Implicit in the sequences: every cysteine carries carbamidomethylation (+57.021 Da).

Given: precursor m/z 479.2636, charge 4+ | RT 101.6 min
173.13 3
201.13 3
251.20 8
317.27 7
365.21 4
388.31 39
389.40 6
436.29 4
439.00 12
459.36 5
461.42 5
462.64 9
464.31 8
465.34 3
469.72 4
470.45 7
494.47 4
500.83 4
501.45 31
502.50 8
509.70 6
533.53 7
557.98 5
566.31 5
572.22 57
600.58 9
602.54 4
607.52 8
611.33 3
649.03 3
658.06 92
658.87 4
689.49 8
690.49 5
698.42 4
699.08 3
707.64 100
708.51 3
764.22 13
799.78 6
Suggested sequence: TVLDHLKDGGYDVIAIGK
Assignment confidence: good
Next best: -
Modified residues: none | Share of listed intensity explained: 76% | Bonds covered: 6 of 17 | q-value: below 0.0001 | Source protein: Phosphopentomutase (deoB, A6QDC3)
Fragment ions:
* 173.13 = a2
* 201.13 = b2
* 251.20 = y5++
* 317.27 = y3
* 388.31 = y4
* 389.40 = y4 isotope
* 439.00 = b12+++
* 501.45 = y5
* 502.50 = y5 isotope
* 566.31 = b5
* 572.22 = y16+++
* 600.58 = b11++ or y6
* 658.06 = b12++
* 707.64 = b13++
* 764.22 = b14++

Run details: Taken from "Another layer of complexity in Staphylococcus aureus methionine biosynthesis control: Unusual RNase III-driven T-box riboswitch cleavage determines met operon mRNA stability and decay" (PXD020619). In terms of species, the sample is from Staphylococcus aureus subsp. aureus str. Newman. The protein sample was treated with trypsin for digestion. The fragmentation method was CID. The fragment scans are low resolution (about ±0.5 m/z).